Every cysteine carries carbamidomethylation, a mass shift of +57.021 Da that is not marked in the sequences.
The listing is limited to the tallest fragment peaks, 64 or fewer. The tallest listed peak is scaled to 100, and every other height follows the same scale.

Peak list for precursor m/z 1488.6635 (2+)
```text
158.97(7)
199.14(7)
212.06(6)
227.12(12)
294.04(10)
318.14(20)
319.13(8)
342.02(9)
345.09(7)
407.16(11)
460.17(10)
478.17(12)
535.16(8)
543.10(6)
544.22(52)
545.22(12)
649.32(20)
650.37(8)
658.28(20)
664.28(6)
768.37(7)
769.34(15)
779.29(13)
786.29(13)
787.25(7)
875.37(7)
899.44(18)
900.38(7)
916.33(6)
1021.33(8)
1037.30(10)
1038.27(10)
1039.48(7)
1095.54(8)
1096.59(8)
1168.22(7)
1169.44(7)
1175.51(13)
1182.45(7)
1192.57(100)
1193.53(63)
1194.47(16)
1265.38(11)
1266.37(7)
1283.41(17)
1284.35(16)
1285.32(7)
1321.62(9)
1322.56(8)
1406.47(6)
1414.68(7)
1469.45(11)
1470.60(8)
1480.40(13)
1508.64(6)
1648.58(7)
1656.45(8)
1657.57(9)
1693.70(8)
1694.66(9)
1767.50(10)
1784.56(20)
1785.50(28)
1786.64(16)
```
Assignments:
318.14 y2 +YK(+8)
544.22 y4 +PE
658.28 y5 +N
786.29 y6 +Q
899.44 y7 +I
1095.54 y9 +PV
1192.57 y10 +P
1321.62 y11 +E
1693.70 y14 +GEW
478.17 b4
664.28 b5 +W
779.29 b6 +D
1037.30 b8 +EE
1283.41 b10 +MD
1469.45 b12 +GE
1784.56 b14 +WE
768.37 y6-H2O
769.34 y6-NH3
1175.51 y10-NH3
345.09 b3-H2O
460.17 b4-H2O
1265.38 b10-H2O
1767.50 b14-NH3
1480.40 precursor-NH3²⁺
158.97 imm. W
545.22 y4+i
787.25 y6+i
900.38 y7+i
1193.53 y10+i
1284.35 b10+i
1470.60 b12+i
1694.66 y14+i
Assignment: K(+8)PEDWDEEMDGEWEPPVIQNPEYK(+8), firm, 99%
PTMs: a heavy SILAC label on K1 and a heavy SILAC label on K24; Chemical formula: C120[13C]12H186N26[15N]4O46S; Theoretical neutral mass: 2975.3142 Da; Error: -0.6 ppm; Explained intensity: 65%; Protein: Calreticulin (CALR, P27797); Neutral mass: 2975.312 Da

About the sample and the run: The sample under study is from Homo sapiens. MS instrument: Orbitrap Fusion. MS2 resolution: low (0.5 m/z tolerance).